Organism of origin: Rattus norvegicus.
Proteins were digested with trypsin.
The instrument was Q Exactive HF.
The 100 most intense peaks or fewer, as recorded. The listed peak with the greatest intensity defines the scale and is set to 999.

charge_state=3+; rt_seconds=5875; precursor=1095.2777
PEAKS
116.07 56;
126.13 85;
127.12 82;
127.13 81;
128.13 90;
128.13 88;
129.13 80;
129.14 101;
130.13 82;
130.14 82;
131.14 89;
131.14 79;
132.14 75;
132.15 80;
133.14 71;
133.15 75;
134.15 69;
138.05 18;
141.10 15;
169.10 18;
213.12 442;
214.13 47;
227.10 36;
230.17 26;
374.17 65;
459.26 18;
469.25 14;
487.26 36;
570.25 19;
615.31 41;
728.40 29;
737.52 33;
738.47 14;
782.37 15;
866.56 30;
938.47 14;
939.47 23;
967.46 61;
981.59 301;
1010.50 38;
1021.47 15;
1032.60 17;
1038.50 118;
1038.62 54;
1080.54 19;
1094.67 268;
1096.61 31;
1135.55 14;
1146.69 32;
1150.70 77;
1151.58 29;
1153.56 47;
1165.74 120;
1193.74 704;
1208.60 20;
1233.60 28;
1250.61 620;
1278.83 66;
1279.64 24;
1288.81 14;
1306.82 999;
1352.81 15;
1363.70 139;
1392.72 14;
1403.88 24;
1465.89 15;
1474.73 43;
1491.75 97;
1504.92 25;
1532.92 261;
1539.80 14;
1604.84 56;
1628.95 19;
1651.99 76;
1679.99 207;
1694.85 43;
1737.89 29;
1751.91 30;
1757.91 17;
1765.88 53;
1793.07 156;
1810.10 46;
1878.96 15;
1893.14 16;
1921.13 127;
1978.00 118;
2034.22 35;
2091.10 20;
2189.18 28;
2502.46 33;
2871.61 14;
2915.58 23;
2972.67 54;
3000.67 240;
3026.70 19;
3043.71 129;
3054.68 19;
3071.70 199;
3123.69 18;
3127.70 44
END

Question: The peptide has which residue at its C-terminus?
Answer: That is proline (P).

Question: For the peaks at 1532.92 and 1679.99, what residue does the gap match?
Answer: It works out to 147.07, which fits phenylalanine (F) (residue mass 147.07).

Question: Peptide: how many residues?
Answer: The peptide has 24 residues.

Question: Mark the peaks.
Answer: 116.07: y1+ | 213.12: y2+ | 782.37: y8+ | 938.47: y9+ | 1153.56: y11+ | 1250.61: y12+ | 1363.70: y13+ | 1491.75: y14+ | 1604.84: y15+ | 1751.91: y16+ | 1978.00: y18+ | 2091.10: y19+ | 737.52: b1+ | 866.56: b2+ | 981.59: b3+ | 1193.74: b5+ | 1306.82: b6+ | 1403.88: b7+ | 1532.92: b8+ | 1679.99: b9+ | 1793.07: b10+ | 1921.13: b11+ | 2034.22: b12+ | 2502.46: b16+ | 2871.61: b20+ | 3000.67: b21+ | 3071.70: b22+ | 1135.55: y11-H2O+ | 1233.60: y12-NH3+ | 1474.73: y14-NH3+ | 1288.81: b6-H2O+ | 3054.68: b22-NH3+ | 1165.74: a5+ | 1278.83: a6+ | 1504.92: a8+ | 1651.99: a9+ | 1893.14: a11+ | 2972.67: a21+ | 3043.71: a22+ | 141.10: internal AP-CO | 169.10: internal AP | 227.10: internal PE | 374.17: internal PEF | 469.25: internal PSQR | 487.26: internal LPEF | 570.25: internal PGSQEA | 615.31: internal PEFLQ | 728.40: internal PEFLQL | 126.13: tag reporter | 127.12: tag reporter | 127.13: tag reporter | 128.13: tag reporter | 128.13: tag reporter | 129.13: tag reporter | 129.14: tag reporter | 130.13: tag reporter | 130.14: tag reporter | 131.14: tag reporter | 131.14: tag reporter | 132.14: tag reporter | 132.15: tag reporter | 133.14: tag reporter | 133.15: tag reporter | 134.15: tag reporter | 214.13: y2+ M+1

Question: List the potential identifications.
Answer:
1) [TMTpro]-K[TMTpro]EDLVLPEFLQLPSQRPGSQEAPP (prob. 99%)

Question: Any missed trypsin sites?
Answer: The peptide has 1, after K1.

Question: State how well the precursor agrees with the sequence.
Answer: The error is +0.1 ppm relative to the theoretical m/z of 1095.2776.